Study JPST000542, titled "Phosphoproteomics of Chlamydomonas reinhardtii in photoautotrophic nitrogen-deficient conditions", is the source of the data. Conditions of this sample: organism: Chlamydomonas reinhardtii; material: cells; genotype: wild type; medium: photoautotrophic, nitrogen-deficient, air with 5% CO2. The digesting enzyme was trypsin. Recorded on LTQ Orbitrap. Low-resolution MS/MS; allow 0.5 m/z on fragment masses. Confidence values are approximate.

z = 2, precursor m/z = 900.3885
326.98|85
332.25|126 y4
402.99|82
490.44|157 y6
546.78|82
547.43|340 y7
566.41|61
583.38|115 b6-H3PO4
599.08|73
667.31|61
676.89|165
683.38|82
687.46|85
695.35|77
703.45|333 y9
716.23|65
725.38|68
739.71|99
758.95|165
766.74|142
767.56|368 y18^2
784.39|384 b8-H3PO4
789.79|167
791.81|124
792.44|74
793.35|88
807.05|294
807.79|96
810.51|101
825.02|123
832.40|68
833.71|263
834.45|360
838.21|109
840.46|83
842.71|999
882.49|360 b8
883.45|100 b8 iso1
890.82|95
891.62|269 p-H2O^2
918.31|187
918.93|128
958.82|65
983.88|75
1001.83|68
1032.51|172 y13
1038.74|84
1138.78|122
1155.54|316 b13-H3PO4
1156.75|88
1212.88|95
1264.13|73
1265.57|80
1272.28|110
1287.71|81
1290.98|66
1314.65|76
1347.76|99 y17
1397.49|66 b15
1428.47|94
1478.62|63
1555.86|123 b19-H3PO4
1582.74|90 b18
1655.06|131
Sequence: VS[Phospho]WGGNSNAGSGVGSAGGAK
Certainty: strong
Also possible: VSWGGNS[Phospho]NAGSGVGSAGGAK (very weak)
The peaks do not settle the modification site.
Modifications: phosphorylation on S2
Elemental formula: C70H111N24O30P
Precursor error: -0.6 ppm
Explained intensity: 36%
Cleavages seen: 10 of 19
Measured neutral mass: 1798.762 Da
Order taken from the database: V1-S2, G4-S7, A9-S11, G12-V13, A19-K20